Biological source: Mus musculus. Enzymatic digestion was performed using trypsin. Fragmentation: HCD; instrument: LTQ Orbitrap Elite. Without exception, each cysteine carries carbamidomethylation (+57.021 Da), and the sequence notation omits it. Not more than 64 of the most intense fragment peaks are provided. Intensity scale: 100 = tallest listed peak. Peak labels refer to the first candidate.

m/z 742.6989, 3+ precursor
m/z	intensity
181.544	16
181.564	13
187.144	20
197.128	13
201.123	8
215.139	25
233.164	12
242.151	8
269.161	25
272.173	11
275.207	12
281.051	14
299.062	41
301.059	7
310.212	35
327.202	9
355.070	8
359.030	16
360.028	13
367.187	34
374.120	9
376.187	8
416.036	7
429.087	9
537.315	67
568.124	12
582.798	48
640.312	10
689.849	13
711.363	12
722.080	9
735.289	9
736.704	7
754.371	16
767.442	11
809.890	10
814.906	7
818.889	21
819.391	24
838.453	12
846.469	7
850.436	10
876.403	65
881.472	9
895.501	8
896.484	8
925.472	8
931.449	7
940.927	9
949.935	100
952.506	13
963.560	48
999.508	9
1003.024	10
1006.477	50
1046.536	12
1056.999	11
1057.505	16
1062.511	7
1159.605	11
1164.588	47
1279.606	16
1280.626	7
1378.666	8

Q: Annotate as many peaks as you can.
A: 275.207 (y2+) | 711.363 (y6+) | 881.472 (y8+) | 952.506 (y9+) | 1164.588 (y11+) | 582.798 (y11++) | 1279.606 (y12+) | 640.312 (y12++) | 689.849 (y13++) | 754.371 (y14++) | 818.889 (y15++) | 876.403 (y16++) | 949.935 (y17++) | 1006.477 (y18++) | 1056.999 (y19++) | 215.139 (b2+) | 1062.511 (b9+) | 809.890 (y15-H2O++) | 940.927 (y17-H2O++) | 197.128 (b2-H2O+) | 310.212 (b3-H2O+) | 187.144 (a2+) | 242.151 (internal-AGL) | 374.120 (internal-DEE) | 376.187 (internal-IFD) | 819.391 (y15++ M+1) | 1057.505 (y19++ M+1)

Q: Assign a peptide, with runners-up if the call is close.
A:
* LTIFDEEVDPDAGLFSSDKK (near certain, 99%)

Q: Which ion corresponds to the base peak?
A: The ion y17++ gives the peak at m/z 949.935; it corresponds to the last 17 residues (FDEEVDPDAGLFSSDKK), charge 2+.

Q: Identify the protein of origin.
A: HCLS1-binding protein 3 (Hs1bp3, Q3TC93), residues 233 to 252.

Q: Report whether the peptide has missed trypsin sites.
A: 1 missed, following K19.

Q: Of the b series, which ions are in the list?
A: b2 and b9.